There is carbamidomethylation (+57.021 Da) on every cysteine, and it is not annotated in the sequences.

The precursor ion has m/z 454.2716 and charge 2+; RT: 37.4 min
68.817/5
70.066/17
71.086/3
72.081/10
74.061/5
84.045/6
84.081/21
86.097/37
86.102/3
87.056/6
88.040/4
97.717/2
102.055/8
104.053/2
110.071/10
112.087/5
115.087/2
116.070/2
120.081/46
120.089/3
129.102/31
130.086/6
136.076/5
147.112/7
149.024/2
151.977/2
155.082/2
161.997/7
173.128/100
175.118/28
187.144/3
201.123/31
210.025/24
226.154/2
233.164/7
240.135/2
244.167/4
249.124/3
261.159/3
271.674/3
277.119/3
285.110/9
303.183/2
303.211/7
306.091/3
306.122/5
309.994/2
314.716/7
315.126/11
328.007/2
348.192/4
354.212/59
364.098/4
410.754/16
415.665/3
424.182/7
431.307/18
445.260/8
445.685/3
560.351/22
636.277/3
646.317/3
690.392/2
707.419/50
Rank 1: SLFEKKR, probability 99%
PTMs: none; Chemical formula: C41H70N12O11; Monoisotopic mass: 906.5287 Da; Explained intensity: 67%; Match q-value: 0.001; Observed mass: 906.529 Da; Stretches of unproven order: none
Fragment assignments: 175.118: y1, 303.211: y2, 431.307: y3, 560.351: y4, 707.419: y5, 354.212: y5++, 410.754: y6++, 201.123: b2, 348.192: b3, 271.674: y4-H2O++, 690.392: y5-NH3, 173.128: a2, 445.260: precursor-H2O++, 233.164: internal LF-CO, 249.124: internal FE-CO, 261.159: internal LF, 277.119: internal FE, 84.045: Imm-E-H2O, 84.081: Imm-K-NH3, 86.097: Imm-L/I, 102.055: Imm-E, 112.087: Imm-R-NH3, 120.081: Imm-F

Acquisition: Species listed for the study: Homo sapiens and Mus musculus. Proteins were subjected to digestion with trypsin. The peptides were measured on Q Exactive.